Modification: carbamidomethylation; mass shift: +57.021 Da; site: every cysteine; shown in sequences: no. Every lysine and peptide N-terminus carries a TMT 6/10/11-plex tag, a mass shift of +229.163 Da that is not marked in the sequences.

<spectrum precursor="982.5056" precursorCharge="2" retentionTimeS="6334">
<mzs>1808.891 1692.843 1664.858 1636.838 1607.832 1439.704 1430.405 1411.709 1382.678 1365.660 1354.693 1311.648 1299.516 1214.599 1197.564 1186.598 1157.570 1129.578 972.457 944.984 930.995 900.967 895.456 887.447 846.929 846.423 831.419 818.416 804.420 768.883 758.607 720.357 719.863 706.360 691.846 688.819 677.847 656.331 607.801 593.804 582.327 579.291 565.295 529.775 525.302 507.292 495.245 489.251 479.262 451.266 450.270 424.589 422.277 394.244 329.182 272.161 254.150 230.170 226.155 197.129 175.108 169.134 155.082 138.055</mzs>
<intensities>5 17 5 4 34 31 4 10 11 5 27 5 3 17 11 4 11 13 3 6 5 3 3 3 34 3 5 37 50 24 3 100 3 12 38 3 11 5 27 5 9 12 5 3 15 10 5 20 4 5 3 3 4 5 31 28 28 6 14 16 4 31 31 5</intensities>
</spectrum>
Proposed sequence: SGDRGETGPAGPAGPVGPVG
Posterior probability: 99%
Also possible: none close
Elemental formula: C80[13C]4H135N24[15N]O29 | Calculated mass: 1962.9962 Da | Matched intensity: 77% | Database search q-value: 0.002 | Precursor neutral mass: 1962.997 Da | Peptide ends: one end was not made by the enzyme
What each peak is: 720.36 b14++ | 691.85 b13++ | 818.42 b16++ | 846.93 b17++ | 1439.70 b14+ | 155.08 int GP | 169.13 int PV-CO | 329.18 y4+ | 272.16 y3+ | 254.15 y3-H2O+ | 1354.69 a13+ | 607.80 b11++ | 768.88 b15++ | 489.25 b3+ | 1214.60 b11+ | 1692.84 b17+ | 197.13 int PV | 525.30 y6+ | 1129.58 a10+ | 579.29 b10++ | 1157.57 b10+ | 1382.68 b13+ | 1197.56 b11-NH3+ | 1411.71 a14+ | 582.33 y7+ | 230.17 cleaved tag | 944.98 b19++ | 1311.65 b12+ | 656.33 b12++ | 831.42 b6+ | 1365.66 b13-NH3+ | 1664.86 a17+ | 479.26 int PAGPVG | 175.11 y2+ | 1186.60 a11+ | 972.46 b8-NH3+ | 895.46 b18++ | 450.27 int PVGPV

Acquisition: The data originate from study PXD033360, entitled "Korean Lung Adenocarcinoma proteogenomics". Organism: Homo sapiens. Sample conditions: material: lung tissue; clinical group: never-smoker lung adenocarcinoma without EGFR or ALK alteration; extract: tryptic peptides, high-pH reversed-phase fraction, global proteome; fraction: 10. The peptides result from digestion with trypsin. The instrument in this experiment was Q Exactive; ions were fragmented by HCD.